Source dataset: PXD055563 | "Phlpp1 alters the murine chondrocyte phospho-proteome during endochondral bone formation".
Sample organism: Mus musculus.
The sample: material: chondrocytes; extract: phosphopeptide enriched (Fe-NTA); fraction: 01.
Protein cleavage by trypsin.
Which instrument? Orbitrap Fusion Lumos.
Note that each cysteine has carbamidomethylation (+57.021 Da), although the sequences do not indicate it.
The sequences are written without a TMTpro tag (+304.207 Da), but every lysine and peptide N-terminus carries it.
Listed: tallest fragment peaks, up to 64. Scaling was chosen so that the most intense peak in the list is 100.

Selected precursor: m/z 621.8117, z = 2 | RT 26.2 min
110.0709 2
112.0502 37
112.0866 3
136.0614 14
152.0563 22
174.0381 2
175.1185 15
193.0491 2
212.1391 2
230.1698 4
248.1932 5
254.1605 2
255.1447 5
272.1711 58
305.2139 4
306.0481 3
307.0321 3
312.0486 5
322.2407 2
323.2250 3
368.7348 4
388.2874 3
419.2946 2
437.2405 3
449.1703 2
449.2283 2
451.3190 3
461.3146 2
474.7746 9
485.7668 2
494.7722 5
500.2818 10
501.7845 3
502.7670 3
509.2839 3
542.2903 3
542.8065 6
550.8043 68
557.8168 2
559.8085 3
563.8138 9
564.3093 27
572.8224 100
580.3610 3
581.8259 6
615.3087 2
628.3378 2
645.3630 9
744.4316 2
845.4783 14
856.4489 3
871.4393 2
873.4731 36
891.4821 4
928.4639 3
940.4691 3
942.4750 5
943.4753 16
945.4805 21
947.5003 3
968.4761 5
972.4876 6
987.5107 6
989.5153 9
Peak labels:
y1 +R	175.1185
y2 +P	272.1711
y4 +VE	500.2818
y5 +D	615.3087
y2-H2O	254.1605
y2-NH3	255.1447
b3-H3PO4	645.3630
b4-H3PO4	744.4316
b5-H3PO4	873.4731
b5-H3PO4^2	437.2405
b6-H3PO4^2	485.7668
prec-H3PO4^2	572.8224
R-NH3 immonium	112.0866
intact tag	305.2139
Candidate peptides:
- S[+79.9663]RDVEPR, probability 0.99
PTMs: phosphorylation on S1; Theoretical neutral mass: 1241.6090 Da; Share of listed intensity explained: 40%; Bonds covered: 4 of 6; Neutral mass: 1241.609 Da; Residues whose order the peaks leave open: S1-R2, V4-E5